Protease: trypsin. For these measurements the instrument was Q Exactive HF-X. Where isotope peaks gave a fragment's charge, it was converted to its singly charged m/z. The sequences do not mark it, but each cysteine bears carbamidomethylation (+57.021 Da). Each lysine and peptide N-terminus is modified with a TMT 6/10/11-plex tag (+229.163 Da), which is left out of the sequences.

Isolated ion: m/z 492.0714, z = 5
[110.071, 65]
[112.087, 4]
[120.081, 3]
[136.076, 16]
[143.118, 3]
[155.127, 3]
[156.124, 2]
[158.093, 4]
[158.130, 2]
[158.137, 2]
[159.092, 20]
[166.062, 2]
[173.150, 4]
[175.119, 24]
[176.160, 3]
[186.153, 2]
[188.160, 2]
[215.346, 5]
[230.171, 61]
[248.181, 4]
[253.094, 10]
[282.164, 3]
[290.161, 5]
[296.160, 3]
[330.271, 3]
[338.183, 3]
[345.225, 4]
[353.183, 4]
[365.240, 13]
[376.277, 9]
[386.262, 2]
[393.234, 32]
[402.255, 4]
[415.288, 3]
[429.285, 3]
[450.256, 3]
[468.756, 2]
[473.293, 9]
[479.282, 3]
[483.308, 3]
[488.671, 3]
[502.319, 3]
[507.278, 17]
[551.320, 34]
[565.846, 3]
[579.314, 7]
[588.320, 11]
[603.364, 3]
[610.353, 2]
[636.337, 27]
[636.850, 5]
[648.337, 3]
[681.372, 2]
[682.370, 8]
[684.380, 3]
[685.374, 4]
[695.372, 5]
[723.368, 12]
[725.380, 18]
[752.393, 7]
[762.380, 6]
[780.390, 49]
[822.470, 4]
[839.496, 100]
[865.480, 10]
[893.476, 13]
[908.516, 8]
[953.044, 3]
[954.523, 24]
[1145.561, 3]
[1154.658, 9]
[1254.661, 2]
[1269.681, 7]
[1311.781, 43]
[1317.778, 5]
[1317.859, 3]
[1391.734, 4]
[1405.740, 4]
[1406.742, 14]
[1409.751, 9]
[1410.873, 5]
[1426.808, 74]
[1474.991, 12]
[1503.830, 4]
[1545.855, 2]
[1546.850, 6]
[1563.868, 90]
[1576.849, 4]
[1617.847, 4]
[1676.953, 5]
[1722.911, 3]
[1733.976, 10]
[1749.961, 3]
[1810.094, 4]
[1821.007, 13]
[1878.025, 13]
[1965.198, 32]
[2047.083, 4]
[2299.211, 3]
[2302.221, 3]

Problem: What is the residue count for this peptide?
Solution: 15 amino acid residues.

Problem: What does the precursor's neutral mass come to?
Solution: 2455.321 Da, the result of (m/z minus 1.00728) times 5.

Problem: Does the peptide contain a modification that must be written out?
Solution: Yes. Modification(s): deamidation on N10.

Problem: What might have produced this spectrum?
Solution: YWGSGLHDKN(+0.98)GKSYR
Estimated confidence: 0.99

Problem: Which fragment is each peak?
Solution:
y1+: 175.119
y2+: 338.183
y5+: 839.496
y6+: 954.523
y7+: 1311.781
y8+: 1426.808
y9+: 1563.868
y10+: 1676.953
y11+: 1733.976
y12+: 1821.007
y13+: 1878.025
b1+: 393.234
b2+: 579.314
b3+: 636.337
b4+: 723.368
b5+: 780.390
b6+: 893.476
b8+: 1145.561
b10+: 1617.847
y1-NH3+: 158.093
y5-NH3+: 822.470
y6-H2O++: 468.756
y9-H2O+: 1545.855
y9-NH3+: 1546.850
y14-NH3+: 2047.083
b5-H2O+: 762.380
a1+: 365.240
a2+: 551.320
a4+: 695.372
a5+: 752.393
a6+: 865.480
precursor-NH3^5: 488.671
internal-HD: 253.094
internal-GK: 415.288
internal-DK: 473.293
internal-GKS: 502.319
internal-DKN(+0.98): 588.320
internal-HDK: 610.353
internal-HDKN(+0.98): 725.380
imm. H: 110.071
imm. R-NH3: 112.087
imm. Y: 136.076
imm. W: 159.092
intact tag: 230.171

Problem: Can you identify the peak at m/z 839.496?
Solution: The signal at m/z 839.496 is annotated y5+: the last 5 residues (GKSYR), charge 1+.

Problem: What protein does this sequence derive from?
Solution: Serine/threonine-protein kinase VRK1 (VRK1, Q99986), residues 113 to 127.

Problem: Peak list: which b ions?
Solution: b1, b2, b3, b4, b5, b6, b8 and b10.

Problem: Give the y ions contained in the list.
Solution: y1, y2, y5, y6, y7, y8, y9, y10, y11, y12 and y13.